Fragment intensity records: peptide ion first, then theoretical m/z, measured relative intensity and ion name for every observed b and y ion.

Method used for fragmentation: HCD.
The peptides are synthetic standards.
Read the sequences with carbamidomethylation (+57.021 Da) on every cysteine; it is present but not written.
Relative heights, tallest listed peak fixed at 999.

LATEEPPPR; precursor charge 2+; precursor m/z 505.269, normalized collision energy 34
175.1190 19 = y1+
185.1284 137 = b2+
233.6423 86 = y4++
272.1717 53 = y2+
286.1761 38 = b3+
369.2245 106 = y3+
415.2187 12 = b4+
466.2773 999 = y4+
544.2613 5 = b5+
595.3198 140 = y5+
724.3624 113 = y6+
825.4101 207 = y7+
896.4472 83 = y8+

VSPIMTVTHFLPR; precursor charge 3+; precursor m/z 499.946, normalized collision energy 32
175.1190 454 = y1+
187.1077 215 = b2+
272.1717 119 = y2+
335.1952 239 = y5++
385.2558 69 = y3+
385.7190 68 = y6++
485.7771 244 = y8++
532.3242 278 = y4+
551.2973 999 = y9++
607.8394 404 = y10++
613.8337 78 = b11++
656.3657 104 = y11++
669.3831 127 = y5+
770.4308 345 = y6+
869.4992 203 = y7+
970.5469 237 = y8+
1101.5874 423 = y9+

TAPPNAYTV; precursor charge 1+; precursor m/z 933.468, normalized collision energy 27
173.0921 2 = b2+
270.1448 6 = b3+
367.1976 2 = b4+
481.2405 4 = b5+
552.2776 46 = b6+
664.3301 27 = y6+
715.3409 76 = b7+
761.3828 999 = y7+
816.3887 32 = b8+
832.4199 4 = y8+

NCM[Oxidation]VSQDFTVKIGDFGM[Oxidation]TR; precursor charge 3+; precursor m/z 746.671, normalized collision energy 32
175.1190 294 = y1+
275.0808 753 = b2+
276.1666 85 = y2+
422.1162 453 = b3+
480.2235 89 = y4+
520.7633 238 = y9++
521.1847 132 = b4+
570.2975 78 = y10++
620.8214 117 = y11++
627.2919 661 = y5+
694.3556 315 = y12++
742.3188 150 = y6+
751.8690 239 = y13++
799.3403 999 = y7+
815.8983 174 = y14++
859.4143 819 = y15++
908.9485 348 = y16++
912.4244 758 = y8+
982.4662 133 = y17++
1040.5193 437 = y9+
1139.5878 161 = y10+
1240.6354 145 = y11+

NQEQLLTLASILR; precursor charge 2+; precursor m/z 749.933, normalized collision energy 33
175.1190 135 = y1+
243.1088 722 = b2+
288.2030 84 = y2+
372.1514 377 = b3+
401.2871 53 = y3+
488.3191 237 = y4+
500.2100 221 = b4+
559.3562 389 = y5+
613.2940 158 = b5+
672.4403 345 = y6+
726.3781 30 = b6+
773.4880 976 = y7+
827.4258 11 = b7+
886.5720 999 = y8+
999.6561 633 = y9+
1127.7147 535 = y10+
1256.7573 608 = y11+

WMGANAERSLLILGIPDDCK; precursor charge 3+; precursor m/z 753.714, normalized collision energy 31
147.1128 110 = y1+
307.1435 233 = y2+
317.6287 43 = y5++
318.1271 67 = b2+
375.1485 44 = b3+
422.1704 141 = y3+
558.7664 44 = b10++
615.3084 65 = b11++
634.2501 999 = y5+
804.3557 262 = y7+
850.4560 55 = y15++
907.4775 55 = y16++
917.4397 176 = y8+
971.5068 242 = y18++
1030.5238 57 = y9+
1037.0270 103 = y19++
1116.5255 57 = b10+
1229.6095 159 = b11+
1342.6936 79 = b12+
1343.7239 45 = y12+

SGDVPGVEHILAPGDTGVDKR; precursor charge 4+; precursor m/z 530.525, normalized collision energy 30
145.0608 162 = b2+
175.1190 128 = y1+
260.0877 999 = b3+
283.1471 35 = y8+++
287.6690 28 = y5++
303.2139 426 = y2+
338.1928 116 = y6++
359.1561 102 = b4+
418.2408 111 = y3+
472.7434 752 = y9++
508.2620 137 = y10++
555.2969 27 = y16+++
564.8040 27 = y11++
574.3307 147 = y5+
587.6478 648 = y17+++
588.3064 199 = b12++
621.3461 25 = y12++
675.3784 139 = y6+
689.8755 36 = y13++
832.4418 77 = y16++
847.4268 168 = y8+
880.9681 167 = y17++
944.4796 296 = y9+
1015.5167 81 = y10+
1128.6007 61 = y11+